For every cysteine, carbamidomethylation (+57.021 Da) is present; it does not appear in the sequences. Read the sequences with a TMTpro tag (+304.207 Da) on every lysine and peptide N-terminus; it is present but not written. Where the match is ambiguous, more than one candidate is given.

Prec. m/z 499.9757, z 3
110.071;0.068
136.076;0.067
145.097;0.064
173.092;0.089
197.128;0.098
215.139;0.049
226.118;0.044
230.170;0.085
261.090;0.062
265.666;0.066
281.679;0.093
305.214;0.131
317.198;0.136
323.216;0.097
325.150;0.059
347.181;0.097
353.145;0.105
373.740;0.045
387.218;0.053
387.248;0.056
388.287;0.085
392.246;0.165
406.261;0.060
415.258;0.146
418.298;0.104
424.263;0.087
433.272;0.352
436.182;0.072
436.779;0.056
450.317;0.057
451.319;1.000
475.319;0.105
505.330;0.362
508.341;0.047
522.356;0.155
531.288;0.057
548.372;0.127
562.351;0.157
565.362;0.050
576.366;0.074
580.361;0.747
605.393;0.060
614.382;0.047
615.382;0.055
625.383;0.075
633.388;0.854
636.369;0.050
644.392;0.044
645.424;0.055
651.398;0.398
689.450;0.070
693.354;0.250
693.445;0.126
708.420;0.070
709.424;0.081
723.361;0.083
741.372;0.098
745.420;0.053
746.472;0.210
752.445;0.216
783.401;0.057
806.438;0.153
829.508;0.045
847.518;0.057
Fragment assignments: 451.319 y1 +K | 580.361 y2 +E | 651.398 y3 +A | 752.445 y4 +T | 433.272 y5++ +L | 392.246 b1 +S | 505.330 b2 +L | 633.388 b3 +Q | 746.472 b4 +L | 847.518 b5 +T | 562.351 y2-H2O | 281.679 y2-H2O++ | 317.198 y3-H2O++ | 424.263 y5-H2O++ | 615.382 b3-H2O | 829.508 b5-H2O | 605.393 a3 | 145.097 internal-TA-CO | 173.092 internal-TA | 197.128 internal-LT-H2O | 215.139 internal-LT | 305.214 intact tag
Hits:
1) SLQLTAEK: 99%
Molecular formula: C54[13C]14H118N12[15N]4O20; Calculated mass: 1496.9059 Da; Precursor error: -0.4 ppm; Explained intensity: 61%; Protein's organism: Homo sapiens; Peptide ends: one end was not made by the enzyme

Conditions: Material from Homo sapiens was analysed. Cell pellets lysed in NP-40 buffer with protease and phosphatase inhibitors; 50 µg protein trypsin-digested, TMTpro labelled, fractionated, and analysed on an Orbitrap Fusion Lumos with MS2 acquisition. The sample: strain: GSC456; material: glioblastoma stem cells; health: glioblastoma; fraction: 04. The proteins had been digested by trypsin. Precursors were fragmented using HCD; instrument: Orbitrap Fusion Lumos.